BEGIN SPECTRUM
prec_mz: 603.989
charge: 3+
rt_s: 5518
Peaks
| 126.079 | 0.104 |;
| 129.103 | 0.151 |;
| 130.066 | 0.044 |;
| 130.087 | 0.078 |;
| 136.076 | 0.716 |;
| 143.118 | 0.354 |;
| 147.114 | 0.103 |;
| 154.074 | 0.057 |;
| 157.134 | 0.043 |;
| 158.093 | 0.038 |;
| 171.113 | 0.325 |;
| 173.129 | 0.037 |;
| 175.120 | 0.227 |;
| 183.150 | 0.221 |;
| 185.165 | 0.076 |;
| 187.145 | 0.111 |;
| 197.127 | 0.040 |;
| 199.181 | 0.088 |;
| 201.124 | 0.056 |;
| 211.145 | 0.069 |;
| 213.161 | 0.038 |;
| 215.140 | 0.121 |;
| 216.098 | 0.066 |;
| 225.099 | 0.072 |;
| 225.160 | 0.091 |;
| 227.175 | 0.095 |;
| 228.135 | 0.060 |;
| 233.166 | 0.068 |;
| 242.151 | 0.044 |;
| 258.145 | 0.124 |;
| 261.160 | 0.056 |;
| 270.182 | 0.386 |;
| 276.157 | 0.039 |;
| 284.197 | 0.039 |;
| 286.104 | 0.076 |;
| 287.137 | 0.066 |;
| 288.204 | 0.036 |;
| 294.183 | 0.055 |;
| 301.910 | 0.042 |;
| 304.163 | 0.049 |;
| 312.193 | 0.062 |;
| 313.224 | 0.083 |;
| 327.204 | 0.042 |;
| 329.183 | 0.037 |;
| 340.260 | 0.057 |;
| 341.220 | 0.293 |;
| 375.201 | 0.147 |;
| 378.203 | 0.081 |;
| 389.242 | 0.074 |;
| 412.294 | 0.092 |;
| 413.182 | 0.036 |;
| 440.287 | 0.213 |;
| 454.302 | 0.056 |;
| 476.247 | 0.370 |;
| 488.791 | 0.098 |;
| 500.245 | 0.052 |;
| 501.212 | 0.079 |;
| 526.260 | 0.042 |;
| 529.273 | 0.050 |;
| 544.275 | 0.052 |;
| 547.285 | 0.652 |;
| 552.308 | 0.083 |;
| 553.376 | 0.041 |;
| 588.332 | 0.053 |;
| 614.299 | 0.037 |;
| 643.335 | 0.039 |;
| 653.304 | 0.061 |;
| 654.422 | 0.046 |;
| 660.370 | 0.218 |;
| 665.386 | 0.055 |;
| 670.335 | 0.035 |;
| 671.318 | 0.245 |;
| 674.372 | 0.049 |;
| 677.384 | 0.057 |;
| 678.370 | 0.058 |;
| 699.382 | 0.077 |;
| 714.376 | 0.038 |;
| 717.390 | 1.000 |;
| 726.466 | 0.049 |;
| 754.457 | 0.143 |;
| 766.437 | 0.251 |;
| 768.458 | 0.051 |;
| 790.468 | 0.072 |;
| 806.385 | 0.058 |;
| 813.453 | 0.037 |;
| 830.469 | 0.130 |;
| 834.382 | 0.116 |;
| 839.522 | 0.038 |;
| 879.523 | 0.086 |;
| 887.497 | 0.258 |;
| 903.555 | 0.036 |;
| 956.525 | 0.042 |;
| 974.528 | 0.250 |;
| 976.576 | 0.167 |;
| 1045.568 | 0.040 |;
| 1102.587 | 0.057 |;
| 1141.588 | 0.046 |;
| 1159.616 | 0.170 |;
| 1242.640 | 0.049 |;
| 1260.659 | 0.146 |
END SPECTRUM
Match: HSQ[Deamidated]FIGYPITLYLEK (50%); HSQ[Deamidated]FLGYPITLYLEK (50%)
Observed mass: 1808.945 Da
What each peak is (first sequence): 129.103 y(1)-H2O; 130.087 y(1)-NH3; 136.076 imm(Y); 147.114 y(1); 225.099 b(2); 258.145 y(2)-H2O; 276.157 y(2); 294.183 int. PIT-H2O; 312.193 int. PIT; 378.203 int. TLY; 389.242 y(3); 488.791 y(8)++; 501.212 b(4); 552.308 y(4); 614.299 b(5); 653.304 b(6)-H2O; 665.386 y(5); 671.318 b(6); 766.437 y(6); 806.385 a(7); 834.382 b(7); 879.523 y(7); 976.576 y(8)

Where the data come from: Organism: Homo sapiens. Recorded for this sample: time: 1 h; method: label-free. Protease used: trypsin. Spectra were acquired by HCD fragmentation.